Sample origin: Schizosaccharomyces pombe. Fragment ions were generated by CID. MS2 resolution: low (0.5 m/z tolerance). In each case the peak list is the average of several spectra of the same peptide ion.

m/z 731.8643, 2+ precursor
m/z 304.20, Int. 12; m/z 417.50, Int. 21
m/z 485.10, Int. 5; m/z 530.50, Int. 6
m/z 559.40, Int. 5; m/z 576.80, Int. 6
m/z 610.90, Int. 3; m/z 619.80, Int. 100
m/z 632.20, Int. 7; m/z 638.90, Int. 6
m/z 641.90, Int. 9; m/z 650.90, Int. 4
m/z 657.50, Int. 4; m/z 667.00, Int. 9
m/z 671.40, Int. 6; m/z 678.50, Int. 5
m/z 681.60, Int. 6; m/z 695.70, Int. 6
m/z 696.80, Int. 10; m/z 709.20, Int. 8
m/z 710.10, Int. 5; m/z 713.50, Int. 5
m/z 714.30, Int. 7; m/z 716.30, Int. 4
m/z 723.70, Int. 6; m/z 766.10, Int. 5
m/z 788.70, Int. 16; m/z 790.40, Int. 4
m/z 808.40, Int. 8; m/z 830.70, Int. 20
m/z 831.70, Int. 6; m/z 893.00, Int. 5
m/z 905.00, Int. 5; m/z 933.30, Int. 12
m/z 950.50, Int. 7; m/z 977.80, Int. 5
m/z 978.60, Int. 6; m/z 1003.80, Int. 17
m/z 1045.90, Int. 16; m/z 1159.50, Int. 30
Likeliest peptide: Q(pyro)IPYFDDALIER [firm]
Mods: cyclisation to pyroglutamate on Q1; Theoretical neutral mass: 1461.7140 Da; Share of listed intensity explained: 45%; Protein: Pre-mRNA-splicing factor brr2 (brr2, Q9UT24); Residues: 1998-2009; Taxon: Schizosaccharomyces pombe; Order taken from the database: Q1-I2, P3-Y4, D6-A8, E11-R12
Interpreted peaks:
304.20  y2 or b3-H2O
417.50  y3
530.50  y4
619.80  y10^2
632.20  b5
933.30  b8
978.60  y8
1159.50  b10